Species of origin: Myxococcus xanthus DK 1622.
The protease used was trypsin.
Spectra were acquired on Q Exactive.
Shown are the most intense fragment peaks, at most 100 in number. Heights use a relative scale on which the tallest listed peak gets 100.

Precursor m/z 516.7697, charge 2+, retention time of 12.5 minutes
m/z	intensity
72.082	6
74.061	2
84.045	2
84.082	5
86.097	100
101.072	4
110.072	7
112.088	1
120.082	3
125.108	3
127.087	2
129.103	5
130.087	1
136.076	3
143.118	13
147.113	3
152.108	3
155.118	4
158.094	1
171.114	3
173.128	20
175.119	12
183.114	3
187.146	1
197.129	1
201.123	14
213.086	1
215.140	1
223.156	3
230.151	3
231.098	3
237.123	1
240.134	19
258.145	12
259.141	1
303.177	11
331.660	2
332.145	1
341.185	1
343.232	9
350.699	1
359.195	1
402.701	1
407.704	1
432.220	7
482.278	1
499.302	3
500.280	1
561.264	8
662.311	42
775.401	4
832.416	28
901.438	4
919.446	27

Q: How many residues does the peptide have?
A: It contains 9 residues.

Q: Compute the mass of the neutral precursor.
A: Subtract 1.00728 from the m/z and multiply the result by 2: 1031.525 Da.

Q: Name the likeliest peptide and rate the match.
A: LSGITEEQR (confidence 0.99)

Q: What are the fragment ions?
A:
- 74.061: imm T
- 84.045: imm E-H2O
- 86.097: imm L/I
- 101.072: imm Q
- 112.088: imm R-NH3
- 143.118: int. GI-CO
- 158.094: y1-NH3
- 171.114: int. GI
- 173.128: a2
- 175.119: y1
- 183.114: b2-H2O
- 187.146: int. IT-CO
- 197.129: int. IT-H2O
- 201.123: b2
- 213.086: int. TE-H2O
- 215.140: int. IT
- 230.151: a3
- 231.098: int. TE
- 240.134: b3-H2O
- 258.145: b3
- 303.177: y2
- 331.660: y5++
- 359.195: int. SGIT
- 407.704: y7-H2O++
- 432.220: y3
- 561.264: y4
- 662.311: y5
- 775.401: y6
- 832.416: y7
- 901.438: y8-H2O
- 919.446: y8

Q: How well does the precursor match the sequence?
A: The error is +0.1 ppm relative to the theoretical m/z of 516.7696.

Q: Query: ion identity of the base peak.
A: For m/z 86.097, the assignment is imm L/I: the immonium ion of leucine or isoleucine.

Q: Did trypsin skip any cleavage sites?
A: Zero.

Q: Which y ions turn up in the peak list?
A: y1, y2, y3, y4, y5, y6, y7 and y8.